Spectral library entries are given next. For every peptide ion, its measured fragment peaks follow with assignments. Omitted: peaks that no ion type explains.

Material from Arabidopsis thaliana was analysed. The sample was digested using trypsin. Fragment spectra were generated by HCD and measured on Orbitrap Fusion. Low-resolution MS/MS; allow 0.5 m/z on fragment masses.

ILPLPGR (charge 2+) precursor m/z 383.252
227.19 5 b2
270.32 52 y5^2
312.27 5 y3-NH3
329.42 16 y3
442.39 44 y4
443.38 10 y4 M+1
522.28 3 y5-NH3
534.55 4 b5
539.45 100 y5
540.54 32 y5 M+1
Match probability: 0.98

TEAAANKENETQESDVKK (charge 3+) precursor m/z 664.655
203.07 100 a2
231.16 98 b2
275.24 15 y2
302.15 43 b3
374.38 17 y3
529.83 9 b10^2
576.45 14 y5
653.74 14 y11^2
659.03 9 parent-H2O^3
686.42 12 b7
705.58 25 y6
706.67 11 y6 M+1
717.92 13 y12^2
775.05 20 y13^2
816.55 15 y7-NH3
833.60 12 y7
846.09 34 y15^2
881.56 81 y16^2
934.69 27 y8
1177.78 18 y10
1178.77 11 y10 M+1
1306.86 13 y11
Match probability: 0.99

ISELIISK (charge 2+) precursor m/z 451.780
201.14 12 b2
216.24 9 y2-H2O
217.11 20 y2-NH3
234.31 47 y2
312.07 17 b3-H2O
330.19 67 b3
347.24 43 y3
425.23 10 b4-H2O
460.31 21 y4
573.46 17 y5
702.66 43 y6
703.50 13 y6 M+1
771.62 13 y7-H2O
789.61 100 y7
790.59 54 y7 M+1
Match probability: 0.99

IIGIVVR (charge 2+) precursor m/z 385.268
227.26 3 b2
257.19 4 y2-NH3
284.26 4 b3
369.33 2 a4
373.30 5 y3
486.48 3 y4
543.54 100 y5
544.57 33 y5 M+1
656.57 24 y6
657.48 6 y6 M+1
Match probability: 0.95

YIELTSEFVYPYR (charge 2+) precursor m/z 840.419
249.20 100 a2
277.27 43 b2
406.26 38 b3
407.18 9 b3 M+1
418.32 10 y3-NH3
435.38 45 y3
436.42 11 y3 M+1
519.35 10 b4
581.33 8 y4-NH3 or y9^2
598.37 46 y4
599.33 18 y4 M+1
697.52 22 y5
831.52 7 parent-H2O^2
844.57 46 y6
845.54 20 y6 M+1
973.68 29 y7
974.63 8 y7 M+1
1060.71 66 y8
1061.72 29 y8 M+1
1161.75 77 y9
1162.75 43 y9 M+1
1274.92 36 y10
1276.00 28 y10 M+1
Match probability: 0.99